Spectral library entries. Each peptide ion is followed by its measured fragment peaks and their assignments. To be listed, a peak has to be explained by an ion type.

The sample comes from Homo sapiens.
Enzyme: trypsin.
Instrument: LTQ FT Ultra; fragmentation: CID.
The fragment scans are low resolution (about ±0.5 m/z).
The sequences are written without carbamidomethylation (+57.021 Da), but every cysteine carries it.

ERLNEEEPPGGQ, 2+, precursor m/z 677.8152
358.1[67] = y4
438.2[39] = y5-NH3
455.2[1000] = y5
456.2[98] = y5 M+1
513.4[28] = b4
584.3[30] = y6
642.3[39] = b5
753.3[15] = b6-H2O
771.4[84] = b6
772.3[14] = b6 M+1
882.3[260] = b7-H2O
900.4[926] = b7
901.3[206] = b7 M+1
997.4[42] = b8
998.4[12] = b8 M+1
1069.4[22] = y10
1151.4[25] = b10
Chance of being right: 99%